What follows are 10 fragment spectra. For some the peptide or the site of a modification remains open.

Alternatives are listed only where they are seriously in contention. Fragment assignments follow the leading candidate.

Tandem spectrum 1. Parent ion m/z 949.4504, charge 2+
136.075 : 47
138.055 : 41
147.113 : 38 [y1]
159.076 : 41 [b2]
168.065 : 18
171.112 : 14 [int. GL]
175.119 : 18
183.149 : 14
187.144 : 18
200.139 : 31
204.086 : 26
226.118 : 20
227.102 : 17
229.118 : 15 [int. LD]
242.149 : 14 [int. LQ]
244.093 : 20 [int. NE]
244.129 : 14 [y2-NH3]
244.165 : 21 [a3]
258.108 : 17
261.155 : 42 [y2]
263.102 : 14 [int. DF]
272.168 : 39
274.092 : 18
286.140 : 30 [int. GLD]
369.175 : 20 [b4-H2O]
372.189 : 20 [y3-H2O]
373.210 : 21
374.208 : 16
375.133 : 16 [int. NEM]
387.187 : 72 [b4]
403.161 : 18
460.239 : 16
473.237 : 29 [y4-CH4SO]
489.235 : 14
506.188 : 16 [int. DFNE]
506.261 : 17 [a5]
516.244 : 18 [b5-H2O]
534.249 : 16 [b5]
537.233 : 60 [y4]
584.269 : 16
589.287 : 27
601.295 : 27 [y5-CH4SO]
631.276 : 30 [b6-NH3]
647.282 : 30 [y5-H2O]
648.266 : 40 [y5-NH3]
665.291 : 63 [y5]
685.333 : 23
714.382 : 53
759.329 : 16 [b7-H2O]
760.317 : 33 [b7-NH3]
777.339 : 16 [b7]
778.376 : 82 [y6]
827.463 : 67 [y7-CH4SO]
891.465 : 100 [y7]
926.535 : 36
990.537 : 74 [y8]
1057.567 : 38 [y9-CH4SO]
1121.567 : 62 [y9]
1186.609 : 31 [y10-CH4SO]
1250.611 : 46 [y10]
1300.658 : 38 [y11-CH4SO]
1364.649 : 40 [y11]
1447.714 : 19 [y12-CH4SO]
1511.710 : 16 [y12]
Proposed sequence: TGLDFNEMVLLQM(ox)ENK, probability 0.90
Matched intensity: 71%
Cleavages seen: 12 of 15
Order not fixed by the main ion series: T1-G2, L3-D4, M13-E14

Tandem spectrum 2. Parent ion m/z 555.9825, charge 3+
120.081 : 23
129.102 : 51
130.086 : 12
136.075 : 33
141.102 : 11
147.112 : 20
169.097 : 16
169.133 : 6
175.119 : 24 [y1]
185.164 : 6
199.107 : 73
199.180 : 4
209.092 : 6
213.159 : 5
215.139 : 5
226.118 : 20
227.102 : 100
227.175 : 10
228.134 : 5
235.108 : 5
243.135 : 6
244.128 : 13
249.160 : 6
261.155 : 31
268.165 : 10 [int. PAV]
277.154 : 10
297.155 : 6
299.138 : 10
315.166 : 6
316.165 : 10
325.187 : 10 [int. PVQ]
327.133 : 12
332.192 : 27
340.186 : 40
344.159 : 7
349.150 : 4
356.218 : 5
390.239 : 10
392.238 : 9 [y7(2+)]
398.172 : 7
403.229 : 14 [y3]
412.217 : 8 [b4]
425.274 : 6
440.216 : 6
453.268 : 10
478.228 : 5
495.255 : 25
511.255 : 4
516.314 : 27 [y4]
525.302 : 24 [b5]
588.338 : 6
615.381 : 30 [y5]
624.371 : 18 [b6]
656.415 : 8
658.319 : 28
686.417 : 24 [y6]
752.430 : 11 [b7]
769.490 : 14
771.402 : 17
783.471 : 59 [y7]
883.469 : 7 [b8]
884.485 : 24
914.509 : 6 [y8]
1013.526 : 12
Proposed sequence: SPVQLVQMPAVIVER, probability 0.99
Matched intensity: 26%
Cleavages seen: 10 of 14
Order not fixed by the main ion series: S1-Q4, V13-E14

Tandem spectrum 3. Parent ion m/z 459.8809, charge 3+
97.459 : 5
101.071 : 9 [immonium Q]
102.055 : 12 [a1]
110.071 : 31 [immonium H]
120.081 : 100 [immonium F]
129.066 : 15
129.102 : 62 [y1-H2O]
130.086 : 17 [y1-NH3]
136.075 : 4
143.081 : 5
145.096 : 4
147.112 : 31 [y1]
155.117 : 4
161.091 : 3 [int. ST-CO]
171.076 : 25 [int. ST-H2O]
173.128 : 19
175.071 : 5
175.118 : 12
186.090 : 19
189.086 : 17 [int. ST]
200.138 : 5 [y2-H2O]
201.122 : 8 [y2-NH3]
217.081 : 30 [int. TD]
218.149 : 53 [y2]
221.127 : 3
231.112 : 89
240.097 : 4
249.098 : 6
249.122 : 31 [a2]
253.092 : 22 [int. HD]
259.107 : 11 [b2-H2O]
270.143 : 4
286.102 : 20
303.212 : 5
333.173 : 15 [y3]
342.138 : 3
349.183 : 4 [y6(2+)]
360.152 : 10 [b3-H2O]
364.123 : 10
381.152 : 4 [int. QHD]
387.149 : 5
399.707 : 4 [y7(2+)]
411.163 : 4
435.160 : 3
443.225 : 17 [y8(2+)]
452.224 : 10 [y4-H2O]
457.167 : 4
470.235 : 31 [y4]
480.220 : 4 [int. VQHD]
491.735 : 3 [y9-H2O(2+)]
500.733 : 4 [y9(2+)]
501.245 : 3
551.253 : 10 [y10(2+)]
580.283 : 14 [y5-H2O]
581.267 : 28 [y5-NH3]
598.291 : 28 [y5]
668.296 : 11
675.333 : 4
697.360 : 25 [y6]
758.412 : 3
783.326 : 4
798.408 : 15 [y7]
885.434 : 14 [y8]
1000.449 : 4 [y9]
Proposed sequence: EFTDSTVQHDAK, probability 0.99
Matched intensity: 72%
Cleavages seen: 10 of 11
Order not fixed by the main ion series: E1-F2

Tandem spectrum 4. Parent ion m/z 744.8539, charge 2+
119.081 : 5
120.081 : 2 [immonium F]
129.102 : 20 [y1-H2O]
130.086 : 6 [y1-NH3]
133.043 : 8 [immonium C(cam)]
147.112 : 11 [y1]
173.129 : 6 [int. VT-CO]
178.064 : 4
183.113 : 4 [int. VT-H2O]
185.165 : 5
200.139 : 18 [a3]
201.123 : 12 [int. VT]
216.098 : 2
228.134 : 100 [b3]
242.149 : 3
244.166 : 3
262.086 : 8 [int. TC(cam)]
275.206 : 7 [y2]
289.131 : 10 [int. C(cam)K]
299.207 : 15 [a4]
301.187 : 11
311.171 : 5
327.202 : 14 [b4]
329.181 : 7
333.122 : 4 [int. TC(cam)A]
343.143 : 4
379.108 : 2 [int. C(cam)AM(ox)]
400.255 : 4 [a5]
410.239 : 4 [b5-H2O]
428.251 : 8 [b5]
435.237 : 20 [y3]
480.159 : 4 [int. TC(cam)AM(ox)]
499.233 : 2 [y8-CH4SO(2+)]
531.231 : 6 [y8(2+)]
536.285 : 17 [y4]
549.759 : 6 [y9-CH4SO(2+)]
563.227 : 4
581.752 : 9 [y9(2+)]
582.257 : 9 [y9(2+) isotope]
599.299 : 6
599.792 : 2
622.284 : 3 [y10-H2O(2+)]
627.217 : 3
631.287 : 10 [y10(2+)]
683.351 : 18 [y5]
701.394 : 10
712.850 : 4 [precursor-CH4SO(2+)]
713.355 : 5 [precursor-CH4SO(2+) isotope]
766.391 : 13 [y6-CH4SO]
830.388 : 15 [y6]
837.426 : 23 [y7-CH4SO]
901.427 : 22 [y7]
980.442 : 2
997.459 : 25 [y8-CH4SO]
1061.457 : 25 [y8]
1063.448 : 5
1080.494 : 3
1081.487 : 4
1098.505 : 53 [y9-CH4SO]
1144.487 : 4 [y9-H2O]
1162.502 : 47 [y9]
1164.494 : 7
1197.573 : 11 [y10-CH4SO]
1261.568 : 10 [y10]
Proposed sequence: GGIVTC(cam)AM(ox)FTC(cam)KK, probability 0.99
Matched intensity: 87%
Cleavages seen: 10 of 12
Order not fixed by the main ion series: G1-I3

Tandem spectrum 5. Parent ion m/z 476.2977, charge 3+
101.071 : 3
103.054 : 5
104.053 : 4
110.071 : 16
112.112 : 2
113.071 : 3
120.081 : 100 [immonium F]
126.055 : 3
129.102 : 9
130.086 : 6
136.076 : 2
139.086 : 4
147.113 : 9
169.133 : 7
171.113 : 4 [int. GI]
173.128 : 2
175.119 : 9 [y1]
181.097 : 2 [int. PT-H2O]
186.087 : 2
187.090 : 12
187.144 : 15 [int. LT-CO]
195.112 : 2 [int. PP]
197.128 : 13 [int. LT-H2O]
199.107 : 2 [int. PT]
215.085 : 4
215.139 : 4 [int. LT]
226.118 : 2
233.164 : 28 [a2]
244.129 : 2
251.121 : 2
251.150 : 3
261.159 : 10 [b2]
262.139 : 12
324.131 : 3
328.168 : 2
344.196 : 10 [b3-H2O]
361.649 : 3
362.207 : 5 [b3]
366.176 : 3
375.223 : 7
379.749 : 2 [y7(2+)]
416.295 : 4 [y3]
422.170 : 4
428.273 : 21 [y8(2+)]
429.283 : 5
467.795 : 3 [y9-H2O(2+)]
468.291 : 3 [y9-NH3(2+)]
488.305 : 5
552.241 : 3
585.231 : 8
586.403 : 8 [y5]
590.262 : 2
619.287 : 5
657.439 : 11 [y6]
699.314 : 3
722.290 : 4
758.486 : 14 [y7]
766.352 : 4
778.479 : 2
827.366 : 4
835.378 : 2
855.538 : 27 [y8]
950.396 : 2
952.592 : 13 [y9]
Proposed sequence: FLTIPPTAGILKR, probability 0.50; else FLTIPPTAGIIKR, probability 0.50
Leucine and isoleucine cannot be told apart here.

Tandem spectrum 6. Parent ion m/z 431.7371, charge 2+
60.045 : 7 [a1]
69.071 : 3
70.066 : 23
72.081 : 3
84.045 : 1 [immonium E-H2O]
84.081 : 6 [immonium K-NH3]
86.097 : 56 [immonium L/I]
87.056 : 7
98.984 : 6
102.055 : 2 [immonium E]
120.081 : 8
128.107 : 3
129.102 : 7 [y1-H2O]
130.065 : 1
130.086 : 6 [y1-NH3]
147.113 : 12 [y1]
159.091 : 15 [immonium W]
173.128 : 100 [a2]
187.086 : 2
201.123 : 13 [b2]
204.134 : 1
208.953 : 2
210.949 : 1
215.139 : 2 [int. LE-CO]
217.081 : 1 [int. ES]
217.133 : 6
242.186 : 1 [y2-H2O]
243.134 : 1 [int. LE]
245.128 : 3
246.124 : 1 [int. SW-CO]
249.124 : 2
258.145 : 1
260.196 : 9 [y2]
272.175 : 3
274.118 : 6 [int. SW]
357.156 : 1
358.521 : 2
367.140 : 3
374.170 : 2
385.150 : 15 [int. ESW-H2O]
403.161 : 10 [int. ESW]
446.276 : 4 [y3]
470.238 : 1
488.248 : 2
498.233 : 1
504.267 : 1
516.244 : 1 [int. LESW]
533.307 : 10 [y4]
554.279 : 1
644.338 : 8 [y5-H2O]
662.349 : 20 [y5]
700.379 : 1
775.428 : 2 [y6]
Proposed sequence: SLESWIK, probability 0.99
Matched intensity: 78%
Cleavages seen: 6 of 6
Order not fixed by the main ion series: none

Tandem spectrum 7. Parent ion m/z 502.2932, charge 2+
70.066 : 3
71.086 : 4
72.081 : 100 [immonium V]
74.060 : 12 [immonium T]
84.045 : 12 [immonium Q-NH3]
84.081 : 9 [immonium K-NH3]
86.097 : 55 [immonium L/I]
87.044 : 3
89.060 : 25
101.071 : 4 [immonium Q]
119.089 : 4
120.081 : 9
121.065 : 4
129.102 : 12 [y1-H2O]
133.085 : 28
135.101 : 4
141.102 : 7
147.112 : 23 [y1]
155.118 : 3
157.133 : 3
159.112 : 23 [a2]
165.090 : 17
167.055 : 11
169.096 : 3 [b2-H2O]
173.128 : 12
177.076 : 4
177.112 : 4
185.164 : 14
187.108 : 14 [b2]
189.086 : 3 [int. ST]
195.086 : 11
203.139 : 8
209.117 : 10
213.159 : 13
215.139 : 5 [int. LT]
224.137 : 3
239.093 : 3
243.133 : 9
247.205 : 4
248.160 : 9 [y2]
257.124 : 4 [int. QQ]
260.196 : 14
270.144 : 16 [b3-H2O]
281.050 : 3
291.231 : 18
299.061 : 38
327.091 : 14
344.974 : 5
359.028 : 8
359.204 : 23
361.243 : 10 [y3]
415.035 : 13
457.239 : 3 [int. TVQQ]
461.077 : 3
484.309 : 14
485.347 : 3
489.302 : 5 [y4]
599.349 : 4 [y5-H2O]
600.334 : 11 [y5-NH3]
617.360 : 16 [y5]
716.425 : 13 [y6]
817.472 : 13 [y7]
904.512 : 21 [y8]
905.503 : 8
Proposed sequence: VSTVQQLTK, probability 0.99
Matched intensity: 51%
Cleavages seen: 8 of 8
Order not fixed by the main ion series: none

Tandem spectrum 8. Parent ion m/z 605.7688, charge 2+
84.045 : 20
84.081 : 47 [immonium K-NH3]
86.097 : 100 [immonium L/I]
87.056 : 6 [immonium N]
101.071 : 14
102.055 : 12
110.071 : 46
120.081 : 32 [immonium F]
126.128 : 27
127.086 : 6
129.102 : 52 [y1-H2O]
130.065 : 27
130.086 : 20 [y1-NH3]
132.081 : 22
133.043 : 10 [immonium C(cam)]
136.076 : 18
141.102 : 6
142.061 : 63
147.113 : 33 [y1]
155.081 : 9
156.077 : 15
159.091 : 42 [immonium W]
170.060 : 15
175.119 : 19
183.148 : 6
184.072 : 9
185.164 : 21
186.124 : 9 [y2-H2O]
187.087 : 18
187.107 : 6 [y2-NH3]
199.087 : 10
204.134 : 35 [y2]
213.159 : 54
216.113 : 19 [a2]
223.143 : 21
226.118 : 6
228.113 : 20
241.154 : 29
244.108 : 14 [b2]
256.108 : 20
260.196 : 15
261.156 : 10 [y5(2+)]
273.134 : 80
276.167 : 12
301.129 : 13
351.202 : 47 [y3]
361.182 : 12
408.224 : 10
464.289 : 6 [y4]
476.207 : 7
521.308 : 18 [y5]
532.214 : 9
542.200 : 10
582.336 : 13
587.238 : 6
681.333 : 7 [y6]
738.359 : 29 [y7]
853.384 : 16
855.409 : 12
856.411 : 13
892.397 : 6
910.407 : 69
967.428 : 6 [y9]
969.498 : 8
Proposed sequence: GWDNGC(cam)GLFGK, probability 0.98
Matched intensity: 39%
Cleavages seen: 8 of 10
Order not fixed by the main ion series: G1-W2, D3-N4

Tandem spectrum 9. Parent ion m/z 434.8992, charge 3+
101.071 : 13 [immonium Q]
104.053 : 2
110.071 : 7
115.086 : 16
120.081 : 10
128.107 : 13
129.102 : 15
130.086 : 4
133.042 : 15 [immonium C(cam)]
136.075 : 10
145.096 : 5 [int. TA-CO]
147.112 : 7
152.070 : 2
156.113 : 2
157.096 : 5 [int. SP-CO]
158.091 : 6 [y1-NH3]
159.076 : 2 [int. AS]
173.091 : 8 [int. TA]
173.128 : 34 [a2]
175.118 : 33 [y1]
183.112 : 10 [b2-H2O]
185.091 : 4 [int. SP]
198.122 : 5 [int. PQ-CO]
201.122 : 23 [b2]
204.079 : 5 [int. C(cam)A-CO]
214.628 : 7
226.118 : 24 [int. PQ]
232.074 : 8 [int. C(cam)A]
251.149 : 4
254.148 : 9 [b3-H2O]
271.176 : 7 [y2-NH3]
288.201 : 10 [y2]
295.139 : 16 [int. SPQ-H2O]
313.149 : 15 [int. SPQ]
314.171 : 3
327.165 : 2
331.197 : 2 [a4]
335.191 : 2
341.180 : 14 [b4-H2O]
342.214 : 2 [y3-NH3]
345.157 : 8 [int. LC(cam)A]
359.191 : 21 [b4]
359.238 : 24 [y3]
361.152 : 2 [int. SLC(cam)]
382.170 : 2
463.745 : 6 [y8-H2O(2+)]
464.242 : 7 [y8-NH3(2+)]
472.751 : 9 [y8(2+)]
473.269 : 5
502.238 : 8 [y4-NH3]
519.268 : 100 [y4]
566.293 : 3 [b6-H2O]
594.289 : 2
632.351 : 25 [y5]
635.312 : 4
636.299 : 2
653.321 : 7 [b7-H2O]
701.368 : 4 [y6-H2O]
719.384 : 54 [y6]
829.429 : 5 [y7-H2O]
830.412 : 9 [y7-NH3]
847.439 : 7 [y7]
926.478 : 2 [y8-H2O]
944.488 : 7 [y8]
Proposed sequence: VTASPQSLC(cam)ALR, probability 0.99
Matched intensity: 83%
Cleavages seen: 9 of 11
Order not fixed by the main ion series: V1-T2, A3-S4

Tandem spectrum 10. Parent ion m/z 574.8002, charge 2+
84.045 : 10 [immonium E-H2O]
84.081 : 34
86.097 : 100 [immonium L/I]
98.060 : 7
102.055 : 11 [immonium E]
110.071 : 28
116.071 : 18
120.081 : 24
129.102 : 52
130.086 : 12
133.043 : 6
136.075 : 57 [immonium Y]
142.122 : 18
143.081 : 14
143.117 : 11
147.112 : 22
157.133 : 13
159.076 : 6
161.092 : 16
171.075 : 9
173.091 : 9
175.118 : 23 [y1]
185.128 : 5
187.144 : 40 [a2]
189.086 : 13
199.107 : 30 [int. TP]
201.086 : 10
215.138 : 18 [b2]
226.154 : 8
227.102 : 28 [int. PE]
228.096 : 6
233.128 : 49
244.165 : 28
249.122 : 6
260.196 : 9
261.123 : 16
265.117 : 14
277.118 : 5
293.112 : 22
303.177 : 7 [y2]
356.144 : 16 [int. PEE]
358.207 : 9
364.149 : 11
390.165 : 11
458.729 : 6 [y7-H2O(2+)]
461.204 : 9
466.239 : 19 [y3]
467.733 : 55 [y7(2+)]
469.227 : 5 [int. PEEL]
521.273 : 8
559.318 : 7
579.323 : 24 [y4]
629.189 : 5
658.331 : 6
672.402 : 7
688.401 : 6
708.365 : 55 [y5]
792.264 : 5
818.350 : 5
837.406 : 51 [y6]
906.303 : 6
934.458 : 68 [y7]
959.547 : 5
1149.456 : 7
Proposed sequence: ITPEELYQR, probability 0.99
Matched intensity: 51%
Cleavages seen: 7 of 8
Order not fixed by the main ion series: I1-T2

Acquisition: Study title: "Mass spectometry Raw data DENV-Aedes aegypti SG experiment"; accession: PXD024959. The study's record names Aedes aegypti and Dengue virus. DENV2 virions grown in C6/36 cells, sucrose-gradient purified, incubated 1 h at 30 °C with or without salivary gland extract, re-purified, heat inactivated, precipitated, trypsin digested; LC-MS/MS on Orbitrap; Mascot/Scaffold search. enzyme=trypsin.